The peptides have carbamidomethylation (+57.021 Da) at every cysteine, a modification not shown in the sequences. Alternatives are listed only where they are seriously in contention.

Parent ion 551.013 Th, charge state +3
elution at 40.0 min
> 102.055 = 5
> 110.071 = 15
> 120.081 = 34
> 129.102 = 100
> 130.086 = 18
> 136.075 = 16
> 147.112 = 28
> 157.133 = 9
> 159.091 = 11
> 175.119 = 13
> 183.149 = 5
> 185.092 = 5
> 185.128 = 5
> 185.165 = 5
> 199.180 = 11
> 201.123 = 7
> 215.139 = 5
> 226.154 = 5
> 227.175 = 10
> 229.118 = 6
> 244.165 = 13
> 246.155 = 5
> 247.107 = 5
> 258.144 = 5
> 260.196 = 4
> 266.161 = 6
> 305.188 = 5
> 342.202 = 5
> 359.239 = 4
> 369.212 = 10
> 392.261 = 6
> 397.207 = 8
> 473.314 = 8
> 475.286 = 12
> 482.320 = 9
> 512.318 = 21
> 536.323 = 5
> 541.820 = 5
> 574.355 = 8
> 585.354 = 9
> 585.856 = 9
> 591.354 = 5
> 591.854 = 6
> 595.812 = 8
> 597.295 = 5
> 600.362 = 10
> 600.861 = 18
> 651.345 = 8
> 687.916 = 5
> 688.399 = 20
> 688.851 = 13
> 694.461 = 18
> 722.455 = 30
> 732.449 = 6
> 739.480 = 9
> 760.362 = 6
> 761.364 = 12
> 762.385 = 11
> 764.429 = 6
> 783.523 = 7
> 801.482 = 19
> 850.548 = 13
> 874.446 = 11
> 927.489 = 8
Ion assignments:
- y_1, 147.11
- y_2, 260.20
- y_5, 475.29
- y_6, 574.36
- y_7, 688.40
- y_8, 801.48
- b_4, 512.32
- b_5^2, 305.19
- b_6, 722.46
- b_7, 850.55
- b_8^2, 482.32
- y_1-H2O, 129.10
- y_1-NH3, 130.09
- y_4-NH3^2, 201.12
- b_5-H2O, 591.35
- b_8-H2O^2, 473.31
- a_6, 694.46
- imm E, 102.06
Proposed peptides:
1. LRLEPLKLNVGGTIK: very strong, 99%
PTMs: none
Calculated monoisotopic mass: 1650.0192 Da
Backbone bonds with an ion: 9 of 14
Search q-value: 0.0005
Measured neutral mass: 1650.017 Da
Order taken from the database: L1-E4, G11-T13

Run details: The protein sample was treated with trypsin for digestion. Mass spectrometer: Q Exactive HF-X.